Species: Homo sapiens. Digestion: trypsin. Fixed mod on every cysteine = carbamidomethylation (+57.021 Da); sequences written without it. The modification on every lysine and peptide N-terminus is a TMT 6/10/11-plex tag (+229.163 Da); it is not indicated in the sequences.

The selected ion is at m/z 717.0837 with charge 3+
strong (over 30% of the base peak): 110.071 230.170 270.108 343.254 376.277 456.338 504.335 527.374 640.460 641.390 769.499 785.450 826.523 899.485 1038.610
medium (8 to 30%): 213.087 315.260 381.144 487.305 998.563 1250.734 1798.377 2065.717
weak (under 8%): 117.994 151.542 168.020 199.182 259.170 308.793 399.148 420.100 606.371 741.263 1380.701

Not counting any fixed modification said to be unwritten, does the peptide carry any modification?
No, there is none to report.

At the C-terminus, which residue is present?
Residue: lysine (K).

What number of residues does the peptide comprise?
16 amino acid residues.

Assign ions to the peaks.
{"110.07": "Imm-H", "213.09": "internal PD", "230.17": "whole tag", "270.11": "internal GPD", "315.26": "a1", "343.25": "b1", "376.28": "y1", "399.15": "internal EGPD", "456.34": "b2", "487.31": "y2-NH3", "504.34": "y2", "527.37": "b3", "640.46": "b4", "641.39": "y3", "769.50": "b5", "785.45": "y5", "826.52": "b6", "899.49": "y6", "998.56": "y7", "1038.61": "b8", "1250.73": "b10"}

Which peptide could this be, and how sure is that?
IIAIEGPDLVNGSHQK (prob. 99%)

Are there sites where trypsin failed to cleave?
None.